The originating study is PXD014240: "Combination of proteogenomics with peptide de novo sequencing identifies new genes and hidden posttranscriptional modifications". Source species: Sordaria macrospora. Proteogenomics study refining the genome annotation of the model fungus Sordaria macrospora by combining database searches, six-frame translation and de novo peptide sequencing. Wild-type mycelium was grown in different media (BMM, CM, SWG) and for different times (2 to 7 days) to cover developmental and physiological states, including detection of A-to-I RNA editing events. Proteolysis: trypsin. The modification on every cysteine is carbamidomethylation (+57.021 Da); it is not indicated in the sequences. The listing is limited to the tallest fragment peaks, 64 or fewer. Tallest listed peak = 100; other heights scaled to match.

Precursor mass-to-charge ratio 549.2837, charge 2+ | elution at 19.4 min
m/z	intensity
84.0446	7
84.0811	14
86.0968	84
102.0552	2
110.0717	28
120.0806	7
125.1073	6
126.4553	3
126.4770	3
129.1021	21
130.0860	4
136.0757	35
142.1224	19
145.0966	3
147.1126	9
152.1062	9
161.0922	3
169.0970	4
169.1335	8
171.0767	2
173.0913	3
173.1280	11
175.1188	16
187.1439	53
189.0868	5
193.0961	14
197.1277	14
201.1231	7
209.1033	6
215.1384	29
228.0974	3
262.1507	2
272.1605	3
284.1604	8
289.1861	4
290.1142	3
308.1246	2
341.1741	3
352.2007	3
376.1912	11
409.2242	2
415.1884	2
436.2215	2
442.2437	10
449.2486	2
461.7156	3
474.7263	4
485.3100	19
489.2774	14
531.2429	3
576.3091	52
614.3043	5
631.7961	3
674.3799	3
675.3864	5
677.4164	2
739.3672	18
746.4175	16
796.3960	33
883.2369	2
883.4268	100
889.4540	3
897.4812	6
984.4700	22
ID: LTSGYSINSR
Assignment confidence: firm
Could also be: none in contention
Modifications: none; Theoretical neutral mass: 1096.5513 Da; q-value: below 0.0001; Species: Sordaria macrospora; Precursor neutral mass: 1096.553 Da
Fragment assignments:
| m/z | ion |
|---|---|
| 175.1188 | y1 |
| 262.1507 | y2 |
| 376.1912 | y3 |
| 489.2774 | y4 |
| 576.3091 | y5 |
| 739.3672 | y6 |
| 796.3960 | y7 |
| 883.4268 | y8 |
| 984.4700 | y9 |
| 215.1384 | b2 |
| 197.1277 | b2-H2O |
| 284.1604 | b3-H2O |
| 187.1439 | a2 |
| 161.0922 | internal-TS-CO |
| 171.0767 | internal-TS-H2O |
| 173.1280 | internal-SI-CO |
| 189.0868 | internal-TS |
| 201.1231 | internal-SI |
| 290.1142 | internal-SGY-H2O |
| 308.1246 | internal-SGY |
| 86.0968 | Imm-L/I |
| 136.0757 | Imm-Y |